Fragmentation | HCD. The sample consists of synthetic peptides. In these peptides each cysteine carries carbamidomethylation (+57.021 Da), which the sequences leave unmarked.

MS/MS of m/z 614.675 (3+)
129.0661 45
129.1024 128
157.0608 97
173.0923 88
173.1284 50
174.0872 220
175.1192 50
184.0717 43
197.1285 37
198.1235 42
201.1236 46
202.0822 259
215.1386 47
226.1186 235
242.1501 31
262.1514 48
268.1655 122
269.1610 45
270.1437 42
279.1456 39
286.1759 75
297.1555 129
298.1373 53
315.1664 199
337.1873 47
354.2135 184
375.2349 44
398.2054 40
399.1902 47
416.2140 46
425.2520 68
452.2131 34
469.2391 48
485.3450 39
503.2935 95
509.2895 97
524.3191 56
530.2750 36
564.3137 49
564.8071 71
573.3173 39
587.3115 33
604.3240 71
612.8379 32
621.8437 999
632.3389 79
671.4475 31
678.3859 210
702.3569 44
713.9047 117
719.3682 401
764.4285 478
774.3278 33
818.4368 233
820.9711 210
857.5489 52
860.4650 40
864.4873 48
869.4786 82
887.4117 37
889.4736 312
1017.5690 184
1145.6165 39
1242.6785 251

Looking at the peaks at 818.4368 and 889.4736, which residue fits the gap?
The match is alanine (A): gap 71.0368, residue mass 71.0371.

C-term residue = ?
Arginine, written R.

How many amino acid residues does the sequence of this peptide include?
Residue count: 17.

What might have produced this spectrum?
NSLTALPQKAVSEQLSR (confidence 0.99)

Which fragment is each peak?
int TA: 173.0923
int SL-CO: 173.1284
a2: 174.0872
y1: 175.1192
b2-H2O: 184.0717
int LT-H2O: 197.1285
int PQ-CO: 198.1235
int SL: 201.1236
b2: 202.0822
int LT: 215.1386
int PQ: 226.1186
int QL: 242.1501
y2: 262.1514
int LTA-H2O: 268.1655
int LTA: 286.1759
b3-H2O: 297.1555
b3-NH3: 298.1373
b3: 315.1664
int PQK: 354.2135
y3: 375.2349
b4-H2O: 398.2054
b4-NH3: 399.1902
b4: 416.2140
int PQKA: 425.2520
b5-H2O: 469.2391
y4: 503.2935
y9++: 509.2895
int PQKAV: 524.3191
y10-H2O++: 564.3137
y10-NH3++: 564.8071
y10++: 573.3173
y11-H2O++: 612.8379
y11++: 621.8437
y5: 632.3389
y12++: 678.3859
y13++: 713.9047
y6: 719.3682
y14++: 764.4285
y7: 818.4368
y15++: 820.9711
y16++: 864.4873
y8: 889.4736
y9: 1017.5690
y11: 1242.6785
Looks chimeric with: KNVDSDDLVTGTLPKLK (3+, m/z 615.01): y4 485.3450, b7 774.3278, y8 857.5489, b8 887.4117